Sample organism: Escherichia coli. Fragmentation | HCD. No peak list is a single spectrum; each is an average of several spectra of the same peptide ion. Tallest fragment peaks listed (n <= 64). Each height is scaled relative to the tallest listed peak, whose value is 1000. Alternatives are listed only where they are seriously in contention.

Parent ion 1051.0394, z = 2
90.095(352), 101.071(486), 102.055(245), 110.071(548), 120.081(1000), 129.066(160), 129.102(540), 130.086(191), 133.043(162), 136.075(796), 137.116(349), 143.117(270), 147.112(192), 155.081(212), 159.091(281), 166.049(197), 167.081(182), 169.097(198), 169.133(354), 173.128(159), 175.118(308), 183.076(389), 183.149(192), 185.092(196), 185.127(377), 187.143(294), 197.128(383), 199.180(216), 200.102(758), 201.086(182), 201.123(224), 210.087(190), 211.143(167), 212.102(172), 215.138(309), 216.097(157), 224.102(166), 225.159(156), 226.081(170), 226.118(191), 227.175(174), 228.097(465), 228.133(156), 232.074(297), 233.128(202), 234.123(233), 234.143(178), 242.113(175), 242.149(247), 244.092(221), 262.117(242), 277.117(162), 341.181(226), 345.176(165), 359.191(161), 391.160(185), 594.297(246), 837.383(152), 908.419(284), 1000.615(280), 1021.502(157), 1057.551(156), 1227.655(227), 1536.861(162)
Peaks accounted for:
101.071,Imm-Q
133.043,Imm-C(cam)
232.074,b2
Putative IDs:
1. AC(cam)T(cam)QPVLGIC(cam)LGMQLLGR(cam)	uncertain, 60%
2. QDLRWQINTERQGMVAR	outside chance, 15%